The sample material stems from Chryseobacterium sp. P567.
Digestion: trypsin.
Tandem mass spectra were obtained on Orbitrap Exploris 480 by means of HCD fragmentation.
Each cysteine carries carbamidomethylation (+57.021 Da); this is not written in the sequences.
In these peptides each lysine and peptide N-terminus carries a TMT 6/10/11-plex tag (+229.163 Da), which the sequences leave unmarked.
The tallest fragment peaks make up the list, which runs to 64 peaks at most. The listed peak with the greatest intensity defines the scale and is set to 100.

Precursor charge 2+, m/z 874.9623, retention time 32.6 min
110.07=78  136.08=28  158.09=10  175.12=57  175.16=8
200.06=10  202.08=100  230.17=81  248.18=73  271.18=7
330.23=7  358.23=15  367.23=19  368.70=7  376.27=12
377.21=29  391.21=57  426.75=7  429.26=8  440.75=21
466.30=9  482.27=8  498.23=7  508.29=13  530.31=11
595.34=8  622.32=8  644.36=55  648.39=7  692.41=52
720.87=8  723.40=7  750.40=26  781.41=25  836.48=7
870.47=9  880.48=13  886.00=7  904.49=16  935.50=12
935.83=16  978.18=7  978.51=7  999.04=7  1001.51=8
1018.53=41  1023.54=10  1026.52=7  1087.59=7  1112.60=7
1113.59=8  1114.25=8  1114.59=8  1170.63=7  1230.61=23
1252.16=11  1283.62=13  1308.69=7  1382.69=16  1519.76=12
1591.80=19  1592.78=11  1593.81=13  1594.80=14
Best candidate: HVEQFLEEGYLR (tentative, 60%); else HVEQFIEEGYLR (speculative, 35%)
Measured neutral mass: 1747.910 Da
Annotated peaks under the best match:
- imm(H), 110.07
- imm(Y), 136.08
- y1-NH3, 158.09
- y1, 175.12
- whole tag, 230.17
- y2-NH3, 271.18
- b1, 367.23
- b2, 466.30
- y4, 508.29
- b3, 595.34
- b4, 723.40
- b5, 870.47
- y8, 1026.52
- b7, 1112.60
- y10, 1283.62
- y11, 1382.69